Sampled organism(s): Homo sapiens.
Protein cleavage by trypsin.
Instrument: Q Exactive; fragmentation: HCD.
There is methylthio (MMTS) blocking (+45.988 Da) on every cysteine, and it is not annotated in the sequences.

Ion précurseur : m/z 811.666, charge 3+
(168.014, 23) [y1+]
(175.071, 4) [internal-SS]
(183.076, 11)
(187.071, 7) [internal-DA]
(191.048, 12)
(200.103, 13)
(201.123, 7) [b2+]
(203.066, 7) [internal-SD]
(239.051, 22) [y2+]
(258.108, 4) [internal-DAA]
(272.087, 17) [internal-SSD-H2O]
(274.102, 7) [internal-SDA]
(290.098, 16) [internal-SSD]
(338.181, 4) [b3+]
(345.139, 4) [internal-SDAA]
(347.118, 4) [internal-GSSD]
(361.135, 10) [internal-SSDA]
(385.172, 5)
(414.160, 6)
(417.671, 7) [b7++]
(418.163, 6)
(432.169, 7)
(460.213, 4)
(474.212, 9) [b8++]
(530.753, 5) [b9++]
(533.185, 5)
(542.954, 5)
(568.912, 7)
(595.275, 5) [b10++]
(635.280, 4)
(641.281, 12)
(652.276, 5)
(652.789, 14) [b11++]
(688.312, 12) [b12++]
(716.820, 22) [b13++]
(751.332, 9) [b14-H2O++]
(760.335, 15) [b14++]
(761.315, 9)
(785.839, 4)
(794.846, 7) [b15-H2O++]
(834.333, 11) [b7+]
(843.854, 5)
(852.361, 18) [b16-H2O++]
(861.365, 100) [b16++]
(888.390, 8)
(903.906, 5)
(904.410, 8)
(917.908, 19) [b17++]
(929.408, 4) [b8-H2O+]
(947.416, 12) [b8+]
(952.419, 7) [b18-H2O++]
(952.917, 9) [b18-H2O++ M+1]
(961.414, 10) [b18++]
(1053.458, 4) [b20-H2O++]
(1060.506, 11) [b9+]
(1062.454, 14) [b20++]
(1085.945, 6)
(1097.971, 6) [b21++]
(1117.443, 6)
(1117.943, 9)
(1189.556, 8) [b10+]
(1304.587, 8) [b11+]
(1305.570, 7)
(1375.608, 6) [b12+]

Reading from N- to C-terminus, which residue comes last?
Cysteine, symbol C.

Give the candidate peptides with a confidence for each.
{"LSHEDDHILEDAGSSDISSDAAC": "99%"}

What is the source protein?
PHD finger protein 3 (PHF3, Q92576), residues 328 to 350.

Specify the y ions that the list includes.
y1 and y2.

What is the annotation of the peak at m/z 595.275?
m/z 595.275 is due to b10++, that is, the first 10 residues (LSHEDDHILE), charge 2+.